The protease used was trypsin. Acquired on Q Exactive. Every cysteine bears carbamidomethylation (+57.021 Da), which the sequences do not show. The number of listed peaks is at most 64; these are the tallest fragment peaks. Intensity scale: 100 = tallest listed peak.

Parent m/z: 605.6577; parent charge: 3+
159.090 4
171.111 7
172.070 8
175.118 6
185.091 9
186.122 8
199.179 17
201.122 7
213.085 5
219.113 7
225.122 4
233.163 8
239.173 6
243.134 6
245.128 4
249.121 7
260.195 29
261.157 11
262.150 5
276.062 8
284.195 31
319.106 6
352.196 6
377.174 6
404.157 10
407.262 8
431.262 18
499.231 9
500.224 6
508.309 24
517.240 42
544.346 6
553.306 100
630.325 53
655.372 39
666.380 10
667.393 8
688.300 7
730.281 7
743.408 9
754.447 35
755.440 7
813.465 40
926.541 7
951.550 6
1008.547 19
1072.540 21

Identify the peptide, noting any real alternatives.
CDKLIIGGGM[Oxidation]VFTFLK
Confidence in the match: 99%
Runners-up: none

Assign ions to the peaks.
171.11	internal IG
172.07	internal GGG
233.16	internal FL-CO
249.12	internal FT
260.20	y(2)+
261.16	internal FL
276.06	b(2)+
284.20	internal IIG
319.11	internal GGGM[Oxidation]
404.16	b(3)+
407.26	y(3)+
499.23	b(4)-H2O+
508.31	y(4)+
517.24	b(4)+
630.33	b(5)+
655.37	y(5)+
743.41	b(6)+
754.45	y(6)+
1008.55	y(10)-CH4SO+
1072.54	y(10)+

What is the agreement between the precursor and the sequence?
Theoretical m/z = 605.6563, thus error = +2.3 ppm.

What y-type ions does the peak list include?
y2, y3, y4, y5, y6 and y10.

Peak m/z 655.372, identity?
The signal at m/z 655.372 corresponds to y(5)+, namely the last 5 residues (FTFLK), charge 1+.

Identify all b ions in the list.
b2, b3, b4, b5 and b6.